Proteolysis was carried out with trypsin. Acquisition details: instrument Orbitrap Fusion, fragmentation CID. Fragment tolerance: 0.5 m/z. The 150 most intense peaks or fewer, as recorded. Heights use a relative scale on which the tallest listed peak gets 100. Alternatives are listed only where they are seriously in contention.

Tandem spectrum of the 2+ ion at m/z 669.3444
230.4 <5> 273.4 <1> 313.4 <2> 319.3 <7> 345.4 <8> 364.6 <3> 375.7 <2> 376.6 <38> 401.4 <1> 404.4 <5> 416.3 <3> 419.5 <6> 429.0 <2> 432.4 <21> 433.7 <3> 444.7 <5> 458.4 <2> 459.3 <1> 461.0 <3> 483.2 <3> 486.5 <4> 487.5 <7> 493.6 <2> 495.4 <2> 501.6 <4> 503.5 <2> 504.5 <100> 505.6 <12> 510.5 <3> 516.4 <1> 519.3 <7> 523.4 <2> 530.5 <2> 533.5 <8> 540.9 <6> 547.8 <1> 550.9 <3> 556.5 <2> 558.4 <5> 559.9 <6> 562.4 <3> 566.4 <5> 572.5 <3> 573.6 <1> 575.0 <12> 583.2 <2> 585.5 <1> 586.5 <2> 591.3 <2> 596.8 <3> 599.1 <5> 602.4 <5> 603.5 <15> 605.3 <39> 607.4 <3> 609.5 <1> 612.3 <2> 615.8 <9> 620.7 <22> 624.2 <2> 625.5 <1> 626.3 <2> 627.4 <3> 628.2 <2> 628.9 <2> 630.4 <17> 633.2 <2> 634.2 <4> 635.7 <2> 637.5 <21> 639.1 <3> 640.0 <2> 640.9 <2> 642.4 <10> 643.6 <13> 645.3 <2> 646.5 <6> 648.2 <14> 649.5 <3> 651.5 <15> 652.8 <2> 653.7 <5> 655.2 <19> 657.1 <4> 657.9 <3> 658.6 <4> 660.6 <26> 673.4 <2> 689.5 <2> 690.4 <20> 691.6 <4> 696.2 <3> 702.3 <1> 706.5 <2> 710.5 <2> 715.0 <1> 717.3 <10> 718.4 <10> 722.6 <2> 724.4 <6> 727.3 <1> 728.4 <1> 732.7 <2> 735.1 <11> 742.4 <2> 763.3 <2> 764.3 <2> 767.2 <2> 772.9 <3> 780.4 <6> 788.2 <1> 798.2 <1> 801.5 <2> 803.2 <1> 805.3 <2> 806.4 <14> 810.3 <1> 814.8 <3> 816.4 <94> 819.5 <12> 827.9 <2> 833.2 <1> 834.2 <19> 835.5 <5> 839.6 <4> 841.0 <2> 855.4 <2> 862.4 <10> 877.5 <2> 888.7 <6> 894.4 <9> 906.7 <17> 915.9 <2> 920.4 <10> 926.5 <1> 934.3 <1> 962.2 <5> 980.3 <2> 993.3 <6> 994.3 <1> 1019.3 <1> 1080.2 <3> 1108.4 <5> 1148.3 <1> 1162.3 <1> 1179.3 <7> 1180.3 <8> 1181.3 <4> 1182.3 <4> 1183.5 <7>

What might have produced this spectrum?
[+42.0106]-M[+15.9949]ELSESVQK[+229.1629] - 99%

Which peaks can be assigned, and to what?
376.6: y1 | 432.4: b3 | 504.5: y2 | 505.6: y2 iso1 | 519.3: b4 | 575.0: y8 2+ | 603.5: y3 | 630.4: b5-H2O | 648.2: b5 | 660.6: parent-H2O 2+ | 690.4: y4 | 691.6: y4 iso1 | 717.3: b6-H2O | 735.1: b6 | 801.5: y5-H2O | 806.4: a7 | 816.4: b7-H2O | 819.5: y5 | 834.2: b7 | 906.7: y6

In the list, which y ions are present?
y1, y2, y3, y4, y5, y6 and y8.

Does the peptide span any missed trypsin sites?
Missed sites: 0.